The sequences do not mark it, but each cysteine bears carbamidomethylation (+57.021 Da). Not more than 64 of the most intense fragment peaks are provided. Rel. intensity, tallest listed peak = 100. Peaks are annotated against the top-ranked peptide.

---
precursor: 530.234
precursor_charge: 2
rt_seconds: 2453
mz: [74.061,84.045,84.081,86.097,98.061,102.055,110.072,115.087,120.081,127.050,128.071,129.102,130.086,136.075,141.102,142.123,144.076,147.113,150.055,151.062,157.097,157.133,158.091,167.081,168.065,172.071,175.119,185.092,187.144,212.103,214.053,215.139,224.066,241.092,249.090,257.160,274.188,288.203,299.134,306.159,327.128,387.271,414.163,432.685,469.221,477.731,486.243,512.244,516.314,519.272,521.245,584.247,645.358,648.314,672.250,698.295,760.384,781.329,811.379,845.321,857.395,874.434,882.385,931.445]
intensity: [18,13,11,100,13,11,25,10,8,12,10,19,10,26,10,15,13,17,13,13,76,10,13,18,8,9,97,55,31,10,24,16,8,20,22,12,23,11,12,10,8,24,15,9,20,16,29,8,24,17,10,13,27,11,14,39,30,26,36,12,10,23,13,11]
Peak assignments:
74.061	immonium T
86.097	immonium L/I
136.075	immonium Y
158.091	y1-NH3
175.119	y1
187.144	a2
215.139	b2
306.159	y2
414.163	y6-H2O^2
469.221	y3
584.247	y4
698.295	y5
781.329	y6-CH4SO
845.321	y6
Match: LTM(+15.99)NDYMR (almost certain, 99%)
Chemical formula: C43H70N12O15S2
Calculated mass: 1058.4525 Da
Intensity explained: 34%
Bond coverage: 6 of 7
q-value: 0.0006

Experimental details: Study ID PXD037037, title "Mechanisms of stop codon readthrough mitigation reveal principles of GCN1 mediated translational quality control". Species in the dataset: Caenorhabditis elegans and Homo sapiens. enzyme=trypsin. The spectra come from Q Exactive HF, and fragmentation was by HCD.